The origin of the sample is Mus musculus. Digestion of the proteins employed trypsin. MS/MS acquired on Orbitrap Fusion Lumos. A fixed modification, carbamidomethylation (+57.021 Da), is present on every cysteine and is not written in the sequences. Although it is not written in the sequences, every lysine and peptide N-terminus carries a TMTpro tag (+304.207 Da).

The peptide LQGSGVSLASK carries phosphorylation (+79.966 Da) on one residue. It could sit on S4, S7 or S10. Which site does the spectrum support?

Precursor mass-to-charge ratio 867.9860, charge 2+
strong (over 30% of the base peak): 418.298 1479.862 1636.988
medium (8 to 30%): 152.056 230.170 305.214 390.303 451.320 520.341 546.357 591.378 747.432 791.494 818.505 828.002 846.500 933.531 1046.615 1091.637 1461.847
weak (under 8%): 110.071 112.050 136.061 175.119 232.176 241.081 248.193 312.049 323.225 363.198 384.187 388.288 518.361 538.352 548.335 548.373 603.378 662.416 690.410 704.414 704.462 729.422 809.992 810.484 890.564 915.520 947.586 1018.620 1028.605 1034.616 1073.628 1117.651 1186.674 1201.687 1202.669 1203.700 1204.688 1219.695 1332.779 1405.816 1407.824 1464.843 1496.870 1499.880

It is S10, and not S7, that fits b7 at 933.531, b8 at 1046.615 and b9 at 1117.651. Placement on S10 fits b5 at 747.432, b6 at 846.500 and b7 at 933.531; placement on S4 does not. The answer is S10, corresponding to LQGSGVSLAS(+79.97)K.

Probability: 99%
Peak identities:
418.298 → b1
305.214 → intact tag
846.500 → b6
591.378 → y3-H3PO4
791.494 → y5-H3PO4
451.320 → y1
546.357 → b2
933.531 → b7
1091.637 → y9-H3PO4
390.303 → a1
747.432 → b5
1046.615 → b8
520.341 → y2-H3PO4
818.505 → a6
1117.651 → b9
704.462 → y4-H3PO4
690.410 → b4
603.378 → b3
947.586 → y7-H3PO4
1028.605 → b8-H2O
1219.695 → y10-H3PO4
1034.616 → y8-H3PO4
1186.674 → b10-H3PO4
915.520 → b7-H2O
1018.620 → a8
662.416 → a4
890.564 → y6-H3PO4
518.361 → a2
729.422 → b5-H2O